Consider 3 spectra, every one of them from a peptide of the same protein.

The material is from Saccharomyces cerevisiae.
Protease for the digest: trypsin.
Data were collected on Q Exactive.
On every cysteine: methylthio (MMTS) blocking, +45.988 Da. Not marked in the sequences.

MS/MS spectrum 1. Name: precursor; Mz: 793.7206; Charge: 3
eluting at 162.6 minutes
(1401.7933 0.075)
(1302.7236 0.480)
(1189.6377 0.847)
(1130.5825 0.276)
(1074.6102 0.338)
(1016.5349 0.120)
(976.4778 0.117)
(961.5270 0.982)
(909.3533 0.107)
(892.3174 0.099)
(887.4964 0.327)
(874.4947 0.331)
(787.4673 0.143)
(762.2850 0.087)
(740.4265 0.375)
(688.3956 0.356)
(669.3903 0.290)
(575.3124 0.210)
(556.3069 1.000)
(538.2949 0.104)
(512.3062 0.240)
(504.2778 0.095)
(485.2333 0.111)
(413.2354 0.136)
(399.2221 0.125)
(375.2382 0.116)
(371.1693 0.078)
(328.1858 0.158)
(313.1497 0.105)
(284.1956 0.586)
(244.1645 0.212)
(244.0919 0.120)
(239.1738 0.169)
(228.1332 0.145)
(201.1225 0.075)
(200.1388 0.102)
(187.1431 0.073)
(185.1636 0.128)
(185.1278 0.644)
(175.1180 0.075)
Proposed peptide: ALDNACGAFININEFALPAGSPK
Match probability: 0.99
Not ruled out: n/a
Assigned peaks: {"b2": 185.1278, "y2": 244.1645, "int PAGS": 313.1497, "b5": 485.2333, "y6-18": 538.2949, "y6": 556.3069, "y7": 669.3903, "y8": 740.4265, "b8": 762.2850, "y9": 887.4964, "b9": 909.3533, "y10": 1016.5349, "y11": 1130.5825}

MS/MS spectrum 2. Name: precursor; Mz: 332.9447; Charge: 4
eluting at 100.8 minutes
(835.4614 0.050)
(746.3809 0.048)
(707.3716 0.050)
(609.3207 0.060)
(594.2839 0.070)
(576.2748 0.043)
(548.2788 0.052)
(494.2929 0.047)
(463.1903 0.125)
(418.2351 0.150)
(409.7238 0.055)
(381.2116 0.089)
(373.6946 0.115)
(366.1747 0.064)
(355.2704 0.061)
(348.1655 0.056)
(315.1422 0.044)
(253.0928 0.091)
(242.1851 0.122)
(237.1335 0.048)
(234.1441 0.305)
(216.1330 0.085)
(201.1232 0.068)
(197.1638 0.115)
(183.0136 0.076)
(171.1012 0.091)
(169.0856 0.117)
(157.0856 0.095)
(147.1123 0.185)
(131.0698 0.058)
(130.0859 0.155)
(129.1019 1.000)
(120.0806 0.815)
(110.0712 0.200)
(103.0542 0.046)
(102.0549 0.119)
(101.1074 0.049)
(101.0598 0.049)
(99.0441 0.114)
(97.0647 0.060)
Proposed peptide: KLLEVHDIFSK
Match probability: 0.99
Not ruled out: n/a
Assigned peaks: {"a1": 101.1074, "Imm-E": 102.0549, "Imm-H": 110.0712, "Imm-F": 120.0806, "y1-18": 129.1019, "y1-17": 130.0859, "y1": 147.1123, "y2-18": 216.1330, "y2": 234.1441, "int VH": 237.1335, "b2": 242.1851, "int HD": 253.0928, "int EVH-18": 348.1655, "b3": 355.2704, "int EVH": 366.1747, "y6^2": 373.6946, "y3": 381.2116, "b7-17^2": 409.7238, "b7^2": 418.2351, "y4": 494.2929, "y5": 609.3207, "y6": 746.3809, "b7": 835.4614}

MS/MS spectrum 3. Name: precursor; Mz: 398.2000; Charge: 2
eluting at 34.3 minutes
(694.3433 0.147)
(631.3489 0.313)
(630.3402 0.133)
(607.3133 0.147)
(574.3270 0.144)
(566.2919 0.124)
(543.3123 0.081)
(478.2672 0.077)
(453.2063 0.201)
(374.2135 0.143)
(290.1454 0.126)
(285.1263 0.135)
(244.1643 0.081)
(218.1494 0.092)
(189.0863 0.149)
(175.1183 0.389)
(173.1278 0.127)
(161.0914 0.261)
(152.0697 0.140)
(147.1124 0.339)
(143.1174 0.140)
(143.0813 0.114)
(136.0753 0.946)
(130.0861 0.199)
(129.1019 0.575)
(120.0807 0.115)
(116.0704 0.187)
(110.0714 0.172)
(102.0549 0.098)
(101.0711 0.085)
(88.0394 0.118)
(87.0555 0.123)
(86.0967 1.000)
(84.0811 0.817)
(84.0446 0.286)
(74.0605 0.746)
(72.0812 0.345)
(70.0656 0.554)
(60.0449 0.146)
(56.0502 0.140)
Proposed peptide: TSEM[Oxidation]LAK
Match probability: 0.99
Not ruled out: n/a
Assigned peaks: {"Imm-S": 60.0449, "a1": 74.0605, "Imm-E-18": 84.0446, "Imm-K-17": 84.0811, "Imm-L/I": 86.0967, "Imm-E": 102.0549, "y1-18": 129.1019, "y1-17": 130.0861, "y1": 147.1124, "a2": 161.0914, "b2": 189.0863, "y2": 218.1494, "y4": 478.2672, "y5-64": 543.3123, "y5": 607.3133, "y6-64": 630.3402, "y6": 694.3433}

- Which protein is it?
  Cell division control protein 53 (CDC53, Q12018).

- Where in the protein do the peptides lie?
  KLLEVHDIFSK (382-392), ALDNACGAFININEFALPAGSPK (407-429), TSEMLAK (435-441).

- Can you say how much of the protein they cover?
  Of the 815 residues in the protein, the peptides cover 41, or 5%.